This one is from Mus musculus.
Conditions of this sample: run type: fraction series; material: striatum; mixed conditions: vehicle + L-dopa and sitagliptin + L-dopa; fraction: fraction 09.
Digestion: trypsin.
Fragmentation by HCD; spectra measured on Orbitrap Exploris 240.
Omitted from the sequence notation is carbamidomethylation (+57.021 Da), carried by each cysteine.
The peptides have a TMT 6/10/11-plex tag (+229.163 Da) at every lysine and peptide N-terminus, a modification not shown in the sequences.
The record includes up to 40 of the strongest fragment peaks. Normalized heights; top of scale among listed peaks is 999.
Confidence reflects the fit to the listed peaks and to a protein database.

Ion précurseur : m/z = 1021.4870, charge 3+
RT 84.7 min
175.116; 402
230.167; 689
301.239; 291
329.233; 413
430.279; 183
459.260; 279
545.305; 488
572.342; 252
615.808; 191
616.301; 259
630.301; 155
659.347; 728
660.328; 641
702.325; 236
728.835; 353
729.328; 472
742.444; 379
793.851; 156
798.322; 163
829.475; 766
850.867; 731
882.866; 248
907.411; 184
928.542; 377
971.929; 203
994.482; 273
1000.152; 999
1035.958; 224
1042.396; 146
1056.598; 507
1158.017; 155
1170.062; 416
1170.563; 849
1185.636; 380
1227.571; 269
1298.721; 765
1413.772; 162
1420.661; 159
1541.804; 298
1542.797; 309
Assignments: 175.12 [y1]; 459.26 [y4]; 572.34 [y5]; 742.44 [y7]; 829.48 [y8]; 928.54 [y9]; 1056.60 [y10]; 1185.64 [y11]; 1298.72 [y12]; 1541.80 [y14]; 329.23 [b1]; 430.28 [b2]; 545.31 [b3]; 660.33 [b4]; 630.30 [b9 2+]; 882.87 [b13 2+]; 301.24 [a1]; 1000.15 [p-CH4SO 3+]; 230.17 [intact tag]; 1542.80 [y14 isotope]
Interpretation: VTN[Deamidated]DARENEM[Oxidation]DENLEQVSGIIGNLR (95%)
PTMs: deamidation on N3 and oxidation on M10
Chemical formula: C122[13C]4H209N36[15N]O49S
Monoisotopic mass: 3061.4825 Da
Explained intensity: 58%
Order not shown by the fragments: A5-E9, M10-D11, E12-N13, G19-I20, G22-L24